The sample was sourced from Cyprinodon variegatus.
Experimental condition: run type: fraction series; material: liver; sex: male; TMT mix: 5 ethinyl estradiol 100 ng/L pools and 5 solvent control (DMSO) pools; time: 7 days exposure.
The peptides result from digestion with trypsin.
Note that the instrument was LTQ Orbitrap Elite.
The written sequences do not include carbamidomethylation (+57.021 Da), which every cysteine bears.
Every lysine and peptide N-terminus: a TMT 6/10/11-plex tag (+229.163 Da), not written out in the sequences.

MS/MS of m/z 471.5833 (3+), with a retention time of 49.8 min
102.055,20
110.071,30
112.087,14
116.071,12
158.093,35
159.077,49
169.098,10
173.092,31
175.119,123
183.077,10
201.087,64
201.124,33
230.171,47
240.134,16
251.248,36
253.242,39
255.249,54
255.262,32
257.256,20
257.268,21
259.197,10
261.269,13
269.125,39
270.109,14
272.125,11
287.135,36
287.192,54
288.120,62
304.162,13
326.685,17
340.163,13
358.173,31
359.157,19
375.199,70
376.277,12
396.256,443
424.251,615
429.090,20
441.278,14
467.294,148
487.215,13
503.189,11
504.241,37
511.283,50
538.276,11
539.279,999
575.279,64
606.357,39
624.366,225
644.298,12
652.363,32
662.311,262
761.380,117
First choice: GHDIVSAEAER, 99%
Modified residues: only the fixed ones
Share of listed intensity explained: 86%
Backbone bonds with an ion: 10 of 10
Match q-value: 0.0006
Protein match: FinTRIM family, member 82 (A0A3Q2D7F3)
Residues: 182-192
Species: Cyprinodon variegatus
Peaks accounted for:
102.055,20 immonium E
110.071,30 immonium H
112.087,14 immonium R-NH3
116.071,12 ?
158.093,35 y1-NH3
159.077,49 int(SA)
169.098,10 ?
173.092,31 int(AE-CO)
175.119,123 y1
183.077,10 int(AE-H2O)
201.087,64 int(AE)
201.124,33 ?
230.171,47 cleaved tag
240.134,16 ?
251.248,36 ?
253.242,39 ?
255.249,54 ?
255.262,32 ?
257.256,20 ?
257.268,21 ?
259.197,10 a1
261.269,13 ?
269.125,39 ?
270.109,14 int(SAE-H2O)
272.125,11 int(AEA)
287.135,36 y2-NH3
287.192,54 b1
288.120,62 int(SAE)
304.162,13 y2
326.685,17 b4 2+
340.163,13 ?
358.173,31 y3-NH3
359.157,19 int(SAEA)
375.199,70 y3
376.277,12 ?
396.256,443 a2
424.251,615 b2
429.090,20 ?
441.278,14 ?
467.294,148 ?
487.215,13 y4-NH3
503.189,11 ?
504.241,37 y4
511.283,50 a3
538.276,11 ?
539.279,999 b3
575.279,64 y5
606.357,39 ?
624.366,225 a4
644.298,12 y6-H2O
652.363,32 b4
662.311,262 y6
761.380,117 y7